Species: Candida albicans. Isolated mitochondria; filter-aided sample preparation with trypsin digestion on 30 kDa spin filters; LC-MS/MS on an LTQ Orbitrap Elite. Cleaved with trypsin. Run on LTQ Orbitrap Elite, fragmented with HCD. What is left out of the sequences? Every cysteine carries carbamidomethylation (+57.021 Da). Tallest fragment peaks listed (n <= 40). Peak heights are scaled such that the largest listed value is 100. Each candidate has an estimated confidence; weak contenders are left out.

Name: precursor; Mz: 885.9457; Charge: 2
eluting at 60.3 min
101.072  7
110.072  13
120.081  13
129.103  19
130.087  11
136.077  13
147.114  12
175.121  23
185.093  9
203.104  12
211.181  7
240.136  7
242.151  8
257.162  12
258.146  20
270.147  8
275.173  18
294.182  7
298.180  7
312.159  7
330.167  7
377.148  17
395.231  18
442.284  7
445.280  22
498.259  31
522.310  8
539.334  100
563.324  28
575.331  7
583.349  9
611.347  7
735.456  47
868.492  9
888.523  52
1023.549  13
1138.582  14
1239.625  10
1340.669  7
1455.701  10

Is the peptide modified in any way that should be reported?
No, nothing to report.

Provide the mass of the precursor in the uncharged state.
The expression (m/z − 1.00728) × 2 evaluates to 1769.877 Da.

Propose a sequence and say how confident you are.
TTLDTTDCQPVPPAVR [99%]

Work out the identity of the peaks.
101.072 = Imm-Q, 175.121 = y1, 185.093 = b2-H2O, 203.104 = b2, 257.162 = y2-NH3, 294.182 = int PVP, 298.180 = b3-H2O, 312.159 = int TLD-H2O, 330.167 = int TLD, 442.284 = y4, 522.310 = y5-NH3, 539.334 = y5, 735.456 = y7, 1023.549 = y9, 1138.582 = y10, 1239.625 = y11, 1340.669 = y12, 1455.701 = y13

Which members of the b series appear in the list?
b2.

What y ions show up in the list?
y1, y4, y5, y7, y9, y10, y11, y12 and y13.

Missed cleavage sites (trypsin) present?
Missed cleavages: none.